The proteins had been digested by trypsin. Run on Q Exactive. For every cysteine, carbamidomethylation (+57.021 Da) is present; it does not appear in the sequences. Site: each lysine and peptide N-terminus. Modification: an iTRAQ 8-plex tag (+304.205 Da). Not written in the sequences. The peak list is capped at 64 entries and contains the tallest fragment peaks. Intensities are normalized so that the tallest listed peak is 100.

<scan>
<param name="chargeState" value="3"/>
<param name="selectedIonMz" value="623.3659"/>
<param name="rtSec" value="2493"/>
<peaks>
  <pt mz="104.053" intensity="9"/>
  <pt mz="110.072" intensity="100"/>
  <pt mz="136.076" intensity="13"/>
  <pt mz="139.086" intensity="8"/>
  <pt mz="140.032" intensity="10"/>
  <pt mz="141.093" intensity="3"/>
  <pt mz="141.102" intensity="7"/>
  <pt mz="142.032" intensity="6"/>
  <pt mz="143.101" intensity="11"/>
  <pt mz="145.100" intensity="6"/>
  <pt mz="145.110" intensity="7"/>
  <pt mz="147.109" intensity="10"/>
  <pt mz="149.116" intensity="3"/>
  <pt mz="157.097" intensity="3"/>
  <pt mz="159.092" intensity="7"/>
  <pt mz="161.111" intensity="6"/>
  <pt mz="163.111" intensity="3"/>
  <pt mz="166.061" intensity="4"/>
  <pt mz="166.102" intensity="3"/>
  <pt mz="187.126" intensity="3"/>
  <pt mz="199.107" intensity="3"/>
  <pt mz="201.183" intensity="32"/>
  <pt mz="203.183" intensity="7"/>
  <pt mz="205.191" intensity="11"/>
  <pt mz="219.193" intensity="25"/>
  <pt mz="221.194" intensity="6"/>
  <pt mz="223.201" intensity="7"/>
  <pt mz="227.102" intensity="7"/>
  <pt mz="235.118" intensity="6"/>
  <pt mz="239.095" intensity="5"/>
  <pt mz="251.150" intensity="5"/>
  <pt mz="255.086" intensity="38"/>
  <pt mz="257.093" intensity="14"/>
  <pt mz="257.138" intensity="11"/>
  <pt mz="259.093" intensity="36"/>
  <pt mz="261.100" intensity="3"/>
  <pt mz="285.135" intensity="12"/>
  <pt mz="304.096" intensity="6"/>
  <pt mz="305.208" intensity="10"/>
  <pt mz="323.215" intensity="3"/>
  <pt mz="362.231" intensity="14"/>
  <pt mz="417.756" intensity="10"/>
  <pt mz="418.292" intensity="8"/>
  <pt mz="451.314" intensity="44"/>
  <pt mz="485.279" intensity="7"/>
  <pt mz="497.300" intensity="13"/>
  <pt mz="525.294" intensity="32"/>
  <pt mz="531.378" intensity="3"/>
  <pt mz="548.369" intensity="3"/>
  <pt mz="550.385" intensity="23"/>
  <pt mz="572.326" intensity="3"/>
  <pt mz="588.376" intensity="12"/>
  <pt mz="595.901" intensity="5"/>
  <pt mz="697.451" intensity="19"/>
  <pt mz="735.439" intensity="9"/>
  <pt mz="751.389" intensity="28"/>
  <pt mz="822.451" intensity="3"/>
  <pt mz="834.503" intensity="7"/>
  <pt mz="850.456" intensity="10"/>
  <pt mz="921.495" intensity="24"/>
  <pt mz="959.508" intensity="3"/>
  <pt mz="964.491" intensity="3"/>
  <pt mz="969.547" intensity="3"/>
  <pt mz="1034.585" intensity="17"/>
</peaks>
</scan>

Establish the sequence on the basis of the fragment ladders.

The 3+ precursor at m/z 623.3659 corresponds to a neutral mass of 1867.076 Da.

The y series is read from the C-terminus and starts from water plus a proton (19.018):
y1 451.314: +432.296 = K(+304.21)
y2 550.385: +99.071 = V
y3 697.451: +147.066 = F
y4 834.503: +137.052 = H
Gap from the last y ion to MH+: 1033.58 = a stretch of undetermined residues

In the b series, reading runs from the N-terminus and begins at a proton (1.007):
b1 362.231: +361.224 = G with the terminal +304.21
b2 525.294: +163.063 = Y
b4 751.389: +226.095 = tentatively E + P, order unknown
b5 850.456: +99.067 = V
b6 921.495: +71.039 = A
b7 1034.585: +113.090 = L/I

Reading, N- to C-terminus: GY[226.095 Da]VALHFVK (unresolved stretches are given as masses). L is written for L/I.

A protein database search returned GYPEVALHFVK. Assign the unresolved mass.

The gap of 226.095 is PE, calculated 226.095.
The whole peptide comes to 1867.082 Da, against 1867.076 measured.

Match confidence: confident, 99%
Assigned peaks: 110.072 immonium H; 451.314 y1; 525.294 b2; 751.389 b4; 921.495 b6; 550.385 y2; 697.451 y3; 1034.585 b7; 362.231 b1; 497.300 a2; 136.076 immonium Y; 285.135 int(HF); 257.138 int(HF-CO); 417.756 y4^2; 305.208 intact tag; 850.456 b5; 227.102 int(PE); 834.503 y4; 251.150 int(LH); 199.107 int(PE-CO)